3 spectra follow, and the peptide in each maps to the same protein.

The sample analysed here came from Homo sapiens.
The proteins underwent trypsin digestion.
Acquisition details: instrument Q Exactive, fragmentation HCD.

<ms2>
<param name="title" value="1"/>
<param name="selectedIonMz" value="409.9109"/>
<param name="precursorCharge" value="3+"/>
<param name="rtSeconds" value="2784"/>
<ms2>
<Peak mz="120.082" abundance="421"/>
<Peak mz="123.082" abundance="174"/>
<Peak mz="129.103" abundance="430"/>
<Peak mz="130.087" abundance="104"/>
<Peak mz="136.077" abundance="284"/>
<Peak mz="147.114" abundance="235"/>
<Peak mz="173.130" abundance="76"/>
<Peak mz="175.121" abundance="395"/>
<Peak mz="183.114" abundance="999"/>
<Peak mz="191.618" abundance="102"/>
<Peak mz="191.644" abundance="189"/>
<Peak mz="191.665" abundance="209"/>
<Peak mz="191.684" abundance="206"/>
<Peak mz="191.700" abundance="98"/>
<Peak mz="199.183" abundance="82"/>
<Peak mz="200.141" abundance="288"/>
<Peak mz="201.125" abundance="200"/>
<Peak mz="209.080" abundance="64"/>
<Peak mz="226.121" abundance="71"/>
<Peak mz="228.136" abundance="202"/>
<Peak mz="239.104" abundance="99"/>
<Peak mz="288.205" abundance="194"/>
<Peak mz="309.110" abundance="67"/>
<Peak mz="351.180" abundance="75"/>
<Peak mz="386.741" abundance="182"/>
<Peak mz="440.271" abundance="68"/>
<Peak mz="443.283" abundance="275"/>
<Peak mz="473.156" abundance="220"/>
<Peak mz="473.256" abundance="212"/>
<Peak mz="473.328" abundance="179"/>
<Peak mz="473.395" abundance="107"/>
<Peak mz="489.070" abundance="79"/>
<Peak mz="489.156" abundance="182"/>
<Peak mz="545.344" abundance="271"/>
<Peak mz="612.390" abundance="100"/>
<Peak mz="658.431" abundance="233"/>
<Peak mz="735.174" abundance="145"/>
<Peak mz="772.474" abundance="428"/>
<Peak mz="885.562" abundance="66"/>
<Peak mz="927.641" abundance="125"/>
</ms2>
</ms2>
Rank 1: NDLLNIIREK
Reliability: 98%
Alternative assignments: none
Matched peaks: 129.103 [y1-H2O] | 130.087 [y1-NH3] | 147.114 [y1] | 386.741 [y6 2+] | 443.283 [y7 2+] | 545.344 [y4] | 658.431 [y5] | 772.474 [y6] | 885.562 [y7]

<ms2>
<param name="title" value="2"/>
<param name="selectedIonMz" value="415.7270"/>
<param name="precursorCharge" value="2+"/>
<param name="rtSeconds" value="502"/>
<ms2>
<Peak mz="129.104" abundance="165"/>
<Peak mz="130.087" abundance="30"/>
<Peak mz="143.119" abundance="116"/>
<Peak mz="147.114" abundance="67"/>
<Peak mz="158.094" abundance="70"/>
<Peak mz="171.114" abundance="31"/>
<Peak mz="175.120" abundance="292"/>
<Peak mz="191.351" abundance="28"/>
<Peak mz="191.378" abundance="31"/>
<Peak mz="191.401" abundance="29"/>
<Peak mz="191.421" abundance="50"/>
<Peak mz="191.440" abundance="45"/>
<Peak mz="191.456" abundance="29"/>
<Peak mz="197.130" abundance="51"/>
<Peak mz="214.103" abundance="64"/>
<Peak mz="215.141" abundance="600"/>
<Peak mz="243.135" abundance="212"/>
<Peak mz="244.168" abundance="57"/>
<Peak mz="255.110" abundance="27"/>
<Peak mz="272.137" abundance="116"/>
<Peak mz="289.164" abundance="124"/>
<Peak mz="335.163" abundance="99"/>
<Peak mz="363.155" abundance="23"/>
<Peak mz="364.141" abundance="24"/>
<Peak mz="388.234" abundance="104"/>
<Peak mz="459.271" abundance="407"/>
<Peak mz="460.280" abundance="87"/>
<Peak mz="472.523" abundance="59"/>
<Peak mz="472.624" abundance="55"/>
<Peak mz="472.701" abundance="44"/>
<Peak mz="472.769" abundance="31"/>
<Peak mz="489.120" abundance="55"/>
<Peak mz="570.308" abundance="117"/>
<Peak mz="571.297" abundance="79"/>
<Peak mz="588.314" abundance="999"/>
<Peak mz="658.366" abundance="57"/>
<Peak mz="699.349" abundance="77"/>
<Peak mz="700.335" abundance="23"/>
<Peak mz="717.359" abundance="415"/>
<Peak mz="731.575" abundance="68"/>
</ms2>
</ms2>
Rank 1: LEEAVNR
Reliability: 99%
Alternative assignments: none
Matched peaks: 143.119 [int(AV-CO)] | 158.094 [y1-NH3] | 171.114 [int(AV)] | 175.120 [y1] | 215.141 [a2] | 243.135 [b2] | 272.137 [y2-NH3] | 289.164 [y2] | 388.234 [y3] | 459.271 [y4] | 570.308 [y5-H2O] | 588.314 [y5] | 699.349 [y6-H2O] | 700.335 [y6-NH3] | 717.359 [y6]

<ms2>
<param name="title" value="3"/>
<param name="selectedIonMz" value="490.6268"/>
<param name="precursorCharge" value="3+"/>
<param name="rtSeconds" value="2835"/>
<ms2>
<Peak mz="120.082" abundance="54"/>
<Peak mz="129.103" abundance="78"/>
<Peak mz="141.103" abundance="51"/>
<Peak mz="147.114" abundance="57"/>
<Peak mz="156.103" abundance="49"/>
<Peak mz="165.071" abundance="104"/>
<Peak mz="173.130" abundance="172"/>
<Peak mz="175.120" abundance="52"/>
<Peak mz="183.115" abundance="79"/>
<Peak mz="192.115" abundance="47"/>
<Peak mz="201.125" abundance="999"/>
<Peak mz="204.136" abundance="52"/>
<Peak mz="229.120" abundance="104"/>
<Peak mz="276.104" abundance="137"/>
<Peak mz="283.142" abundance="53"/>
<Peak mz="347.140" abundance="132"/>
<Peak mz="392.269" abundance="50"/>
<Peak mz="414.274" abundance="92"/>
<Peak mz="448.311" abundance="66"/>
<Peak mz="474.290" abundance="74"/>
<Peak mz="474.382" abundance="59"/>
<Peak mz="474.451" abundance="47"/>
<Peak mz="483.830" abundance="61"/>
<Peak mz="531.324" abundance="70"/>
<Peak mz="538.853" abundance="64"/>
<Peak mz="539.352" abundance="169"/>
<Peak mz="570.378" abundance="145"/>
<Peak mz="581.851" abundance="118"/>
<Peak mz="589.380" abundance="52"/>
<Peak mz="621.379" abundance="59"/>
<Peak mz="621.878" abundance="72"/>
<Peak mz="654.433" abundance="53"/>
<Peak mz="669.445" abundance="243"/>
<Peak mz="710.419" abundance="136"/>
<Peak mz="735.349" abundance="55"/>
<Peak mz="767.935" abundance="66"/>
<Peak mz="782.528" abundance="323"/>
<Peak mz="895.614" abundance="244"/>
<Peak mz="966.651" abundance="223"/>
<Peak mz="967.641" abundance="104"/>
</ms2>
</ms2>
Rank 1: DIM[Oxidation]QALLVRPLGK
Reliability: 99%
Alternative assignments: none
Matched peaks: 129.103 [y1-H2O] | 147.114 [y1] | 201.125 [a2] | 204.136 [y2] | 229.120 [b2] | 276.104 [int(M[Oxidation]Q)] | 347.140 [int(M[Oxidation]QA)] | 414.274 [y4] | 448.311 [y8 2+] | 483.830 [y9 2+] | 539.352 [y10-NH3 2+] | 570.378 [y5] | 589.380 [y11-CH4SO 2+] | 621.379 [y11 2+] | 621.878 [y11 2+ iso1] | 669.445 [y6] | 782.528 [y7] | 895.614 [y8] | 966.651 [y9]

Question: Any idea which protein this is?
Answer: Telomeric repeat-binding factor 2 (TERF2, Q15554).

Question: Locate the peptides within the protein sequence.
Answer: LEEAVNR (90-96), DIMQALLVRPLGK (123-135), NDLLNIIREK (235-244).

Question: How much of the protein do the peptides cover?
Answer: 30 of 542 residues covered (6%).